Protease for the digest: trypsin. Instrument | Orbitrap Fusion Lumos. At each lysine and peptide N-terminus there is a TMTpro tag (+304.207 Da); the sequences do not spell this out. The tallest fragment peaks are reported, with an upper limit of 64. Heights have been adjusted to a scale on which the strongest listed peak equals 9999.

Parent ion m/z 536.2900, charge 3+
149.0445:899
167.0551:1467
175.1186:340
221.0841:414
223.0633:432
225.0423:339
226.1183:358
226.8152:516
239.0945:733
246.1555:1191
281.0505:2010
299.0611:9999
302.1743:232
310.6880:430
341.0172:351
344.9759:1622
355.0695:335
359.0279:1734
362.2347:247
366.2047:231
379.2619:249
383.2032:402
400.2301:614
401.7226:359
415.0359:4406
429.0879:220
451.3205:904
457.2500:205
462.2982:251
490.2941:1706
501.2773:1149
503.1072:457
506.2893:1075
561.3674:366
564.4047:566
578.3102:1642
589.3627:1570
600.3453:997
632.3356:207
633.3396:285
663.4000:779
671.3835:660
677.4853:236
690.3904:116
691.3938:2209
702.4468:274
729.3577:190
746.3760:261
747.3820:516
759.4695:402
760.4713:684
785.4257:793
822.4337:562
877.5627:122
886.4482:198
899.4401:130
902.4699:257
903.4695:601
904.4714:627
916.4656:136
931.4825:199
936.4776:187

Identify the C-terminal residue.
It is arginine (R).

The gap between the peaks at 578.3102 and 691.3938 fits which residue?
gap=113.0836; residue=leucine or isoleucine (L/I); residue mass=113.0841

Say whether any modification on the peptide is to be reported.
No modification to report.

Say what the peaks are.
y1 +R 175.12, y3 +PQ 400.23, y4 +T 501.28, y5 +V 600.35, y6 +A 671.38, y7 +N 785.43, y8 +M 916.47, b3 +ESG 578.31, b4 +L 691.39, b5 +M 822.43, b6 +N 936.48, y3-NH3 383.20, y8-NH3 899.44, a4 663.40

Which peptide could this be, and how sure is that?
ESGLMNAVTPQR
Estimated confidence: firm, 99%
Apparently also in the isolation window: GQVIGVNSAIDAR [z=3] - y2 246.16, b2 490.29, b3 589.36, y6 632.34, b4 702.45, y7 746.38, b5 759.47, y9 902.47